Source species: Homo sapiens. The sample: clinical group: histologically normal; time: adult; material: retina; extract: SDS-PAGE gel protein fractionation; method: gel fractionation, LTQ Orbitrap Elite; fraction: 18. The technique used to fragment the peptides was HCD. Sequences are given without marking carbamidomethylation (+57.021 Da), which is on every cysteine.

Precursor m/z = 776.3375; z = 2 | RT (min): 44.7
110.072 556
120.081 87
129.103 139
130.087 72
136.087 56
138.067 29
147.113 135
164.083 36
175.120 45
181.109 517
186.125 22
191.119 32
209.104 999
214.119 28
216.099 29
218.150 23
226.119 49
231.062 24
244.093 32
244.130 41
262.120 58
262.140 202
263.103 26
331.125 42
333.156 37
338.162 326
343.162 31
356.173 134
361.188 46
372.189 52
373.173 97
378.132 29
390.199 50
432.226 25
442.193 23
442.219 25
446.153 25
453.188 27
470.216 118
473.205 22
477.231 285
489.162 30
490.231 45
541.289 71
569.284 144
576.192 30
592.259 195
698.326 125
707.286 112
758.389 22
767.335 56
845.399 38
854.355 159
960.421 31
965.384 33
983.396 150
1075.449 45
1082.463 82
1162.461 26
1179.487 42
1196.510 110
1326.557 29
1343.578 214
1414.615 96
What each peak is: y(1) (147.113), y(2) (262.140), y(3) (390.199), y(4) (477.231), y(5) (592.259), y(6) (707.286), y(7) (854.355), y(8) (983.396), y(9) (1082.463), y(10) (1196.510), y(11) (1343.578), y(12) (1414.615), b(2) (209.104), b(3) (356.173), b(4) (470.216), b(5) (569.284), b(6) (698.326), b(7) (845.399), b(8) (960.421), b(9) (1075.449), y(1)-H2O (129.103), y(1)-NH3 (130.087), y(2)-H2O (244.130), y(3)-H2O (372.189), y(3)-NH3 (373.173), y(8)-H2O (965.384), y(10)-NH3 (1179.487), y(11)-NH3 (1326.557), b(3)-H2O (338.162), b(4)-NH3 (453.188), a(2) (181.109), a(4) (442.219), a(5) (541.289), prec-H2O^2+ (767.335), internal-NV-CO (186.125), internal-NV (214.119), internal-SQ (216.099), internal-DD (231.062), internal-QD (244.093), internal-FN (262.120), internal-FD (263.103), internal-DSQ (331.125), internal-AFN (333.156), internal-NVE (343.162), internal-FNV (361.188), internal-FDD (378.132), internal-AFNV (432.226), internal-DDSQ (446.153), internal-FNVE (490.231), imm H (110.072), imm F (120.081)
Rank 1: HAFNVEFDDSQDK
Conf.: 99%
PTMs: none
Formula: C67H94N18O25
Theoretical neutral mass: 1550.6638 Da
Precursor mass error: -2.1 ppm
Explained intensity: 94%
Source protein: Carbonic anhydrase 2 (CA2, P00918)
Observed mass: 1550.660 Da